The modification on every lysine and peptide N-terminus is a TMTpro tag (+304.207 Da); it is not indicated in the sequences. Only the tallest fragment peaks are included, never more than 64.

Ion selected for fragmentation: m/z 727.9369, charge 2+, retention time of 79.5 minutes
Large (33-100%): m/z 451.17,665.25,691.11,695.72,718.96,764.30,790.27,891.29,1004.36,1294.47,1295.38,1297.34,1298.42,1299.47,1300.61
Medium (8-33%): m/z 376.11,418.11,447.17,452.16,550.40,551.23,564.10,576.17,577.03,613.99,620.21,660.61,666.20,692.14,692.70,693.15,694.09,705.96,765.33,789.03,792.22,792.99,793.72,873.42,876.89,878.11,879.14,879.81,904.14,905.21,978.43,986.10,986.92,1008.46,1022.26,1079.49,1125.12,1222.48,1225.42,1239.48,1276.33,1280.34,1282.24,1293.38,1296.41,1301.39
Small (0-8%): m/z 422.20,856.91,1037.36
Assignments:
- y1, 451.17
- y2, 564.10
- y3, 665.25
- y4, 764.30
- y6, 1008.46
- y7, 1079.49
- b1, 376.11
- b2, 447.17
- b3, 576.17
- b4, 691.11
- b5, 790.27
- b6, 891.29
- b7, 1004.36
- prec-H2O++, 718.96
- y1 M+1, 452.16
- b3 M+1, 577.03
- y3 M+1, 666.20
- b4 M+1, 692.14
- y4 M+1, 765.33
Suggested sequence: AAEDVTIK
Conf.: firm
Modifications: only the fixed ones; Formula: C52[13C]14H113N11[15N]4O20; Error: -3.1 ppm; Explained intensity: 42%; Bond coverage: 7 of 7; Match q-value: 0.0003; Neutral mass: 1453.859 Da

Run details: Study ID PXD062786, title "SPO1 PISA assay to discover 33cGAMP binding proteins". The sample was obtained from Bacillus phage SPO1. Infected lysate plus ligand (200 µM) heated 48–58 °C; soluble fraction reduced, alkylated, precipitated, trypsin/LysC digested, TMTpro 16-plex labelled, pooled, high-pH fractionated (6); Orbitrap Eclipse with FAIMS, 180-min nanoLC, SPS-MS3 quantification. Experimental condition: material: phage-infected cell lysate; extract: soluble protein after heat treatment (PISA); multiplexed conditions: buffer control, 3′3′-cGAMP 200 µM, 3′3′-cGG 200 µM; heat gradient 48–58 °C. Cleavage enzyme: trypsin. Setup: Orbitrap Eclipse, CID. The fragment scans are low resolution (about ±0.5 m/z).